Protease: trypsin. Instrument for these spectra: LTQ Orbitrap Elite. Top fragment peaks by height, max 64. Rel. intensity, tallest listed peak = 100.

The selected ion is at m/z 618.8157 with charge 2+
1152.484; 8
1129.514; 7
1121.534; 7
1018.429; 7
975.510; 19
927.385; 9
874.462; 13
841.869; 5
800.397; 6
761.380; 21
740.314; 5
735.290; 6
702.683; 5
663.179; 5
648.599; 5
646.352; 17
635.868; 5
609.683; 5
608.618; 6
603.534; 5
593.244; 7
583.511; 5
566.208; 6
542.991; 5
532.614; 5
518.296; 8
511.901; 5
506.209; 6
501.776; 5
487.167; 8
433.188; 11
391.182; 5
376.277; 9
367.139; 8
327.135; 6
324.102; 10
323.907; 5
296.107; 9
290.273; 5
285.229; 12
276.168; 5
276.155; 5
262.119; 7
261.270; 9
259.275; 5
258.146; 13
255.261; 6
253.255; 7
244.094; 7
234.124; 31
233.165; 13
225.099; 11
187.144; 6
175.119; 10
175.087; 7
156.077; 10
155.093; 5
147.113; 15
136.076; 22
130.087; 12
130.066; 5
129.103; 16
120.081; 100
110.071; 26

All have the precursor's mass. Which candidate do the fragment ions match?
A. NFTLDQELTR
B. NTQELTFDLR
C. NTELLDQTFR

Option A.

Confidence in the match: confident, 99%
Assigned peaks: immonium F 120.08; a2 234.12; y6 761.38; y8 975.51; y5 646.35; y7 874.46; y1 175.12; y4 518.30; b2 262.12; y2 276.17